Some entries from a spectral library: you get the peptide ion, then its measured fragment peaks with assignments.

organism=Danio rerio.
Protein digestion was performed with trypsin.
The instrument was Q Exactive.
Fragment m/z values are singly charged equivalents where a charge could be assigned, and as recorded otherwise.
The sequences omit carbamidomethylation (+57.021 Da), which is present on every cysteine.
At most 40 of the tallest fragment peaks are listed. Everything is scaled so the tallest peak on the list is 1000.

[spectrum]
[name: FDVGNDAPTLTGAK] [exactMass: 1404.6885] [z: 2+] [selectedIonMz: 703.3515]
#Peak m/z	I(rel)	annotation
101.071	135
102.055	135
110.072	242
120.081	1000	imm. F
129.102	314	y1-H2O+
130.087	232	y1-NH3+
136.076	521
147.113	207	y1+
157.133	76
173.128	89
175.119	130
187.070	77	DA internal
187.108	123
199.108	89	PT internal
202.053	78
213.087	76
215.139	95	TL internal
216.099	195
217.098	186
228.134	155
230.077	133	ND internal
233.165	309
235.107	260	a2+
242.150	78
244.093	109
244.165	116
261.160	191
263.102	686	b2+
275.172	115	y3+
284.055	186
376.218	226	y4+
471.295	161	y5-H2O+
659.372	89
687.403	681	y7+
758.442	386	y8+
873.460	171	y9+
877.410	101
987.502	149	y10+
1044.528	745	y11+
1143.585	167	y12+
Probability: 99%

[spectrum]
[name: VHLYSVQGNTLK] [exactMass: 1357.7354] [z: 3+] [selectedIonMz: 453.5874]
#Peak m/z	I(rel)	annotation
101.071	427	imm. Q
102.128	264
110.072	323	imm. H
129.066	133
129.102	468	y1-H2O+
130.086	175	y1-NH3+
136.076	92	imm. Y
147.113	398	y1+
157.097	102
166.062	118
172.071	87	GN internal
175.120	69
220.108	120
223.154	101	HL-CO internal
237.135	1000	b2+
246.123	90
251.150	206	HL internal
255.108	147	GNT-H2O internal
260.196	231	y2+
273.118	256	GNT internal
283.105	91
313.661	128
321.682	174	y6-H2O++
327.194	78
340.149	203
350.219	682	b3+
384.151	166
513.283	96	b4+
515.282	127	y5-NH3+
532.308	983	y5+
582.302	677	b5-H2O+
599.328	259
600.313	587	b5+
632.333	174
642.354	127	y6-H2O+
643.340	855	y6-NH3+
660.365	570	y6+
680.354	63
681.367	208	b6-H2O+
751.392	73
Probability: 99%

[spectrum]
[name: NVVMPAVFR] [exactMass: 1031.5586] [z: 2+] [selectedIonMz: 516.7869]
#Peak m/z	I(rel)	annotation
104.053	34	imm. M
110.071	26
120.081	82	imm. F
127.087	66
128.107	56
129.102	64
130.087	26
136.075	32
141.102	148	PA-CO internal
147.113	33
155.118	51
169.097	269	PA internal
173.129	211
175.119	122	y1+
183.113	69
185.165	67
186.124	1000	a2+
187.144	40
197.128	25
201.088	23
201.123	141
203.121	43
207.112	22
214.119	499	b2+
268.165	69	PAV internal
282.181	83
285.192	22	a3+
290.207	139
305.161	24	y2-NH3+
313.186	203	b3+
405.234	49
572.316	41	y5-NH3+
589.345	773	y5+
619.367	151
661.366	52
720.385	438	y6+
732.445	89
819.453	909	y7+
831.503	106
928.499	98
Probability: 98%

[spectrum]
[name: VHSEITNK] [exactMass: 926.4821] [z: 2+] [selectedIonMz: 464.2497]
#Peak m/z	I(rel)	annotation
101.072	32
102.128	192
110.072	162	imm. H
124.039	86
129.102	225	y1-H2O+
130.086	97	y1-NH3+
136.062	71
136.076	35
141.102	34
147.113	156	y1+
149.045	41
155.081	55
166.062	128
167.055	147
168.056	32
173.128	42
175.119	64
188.037	34
205.065	72
209.139	51	a2+
220.108	69
223.063	129
225.043	32
226.119	54
237.134	168	b2+
261.156	33	y2+
300.062	38
343.015	66
359.028	300
360.029	339
361.026	1000
362.691	82
429.087	32
430.089	72
431.087	431
447.116	37
691.361	158	y6+
724.374	83
810.411	77	y7-H2O+
828.420	189	y7+
Probability: 99%

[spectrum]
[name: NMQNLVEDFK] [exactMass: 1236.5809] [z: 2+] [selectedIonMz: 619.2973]
#Peak m/z	I(rel)	annotation
101.072	260	imm. Q
102.055	98	imm. E
104.053	264	imm. M
110.071	127
120.081	568	imm. F
129.102	219	y1-H2O+
130.086	157	y1-NH3+
136.076	218
143.118	102
147.113	397	y1+
153.066	251
159.058	95
170.092	1000
175.119	183
185.165	99
199.181	131
200.139	219	NL-CO internal
215.138	100
218.096	804	a2+
228.135	220	NL internal
229.064	120	b2-NH3+
246.091	241	b2+
294.181	901	y2+
310.176	97
344.145	112	VED internal
374.150	190	b3+
409.207	226	y3+
437.217	230
538.248	373	y4+
607.315	134
637.319	422	y5+
750.398	274	y6+
864.446	458	y7+
912.416	115
974.488	273	y8-H2O+
975.481	273	y8-NH3+
976.472	144
992.506	352	y8+
1011.491	99
1133.518	380
Probability: 99%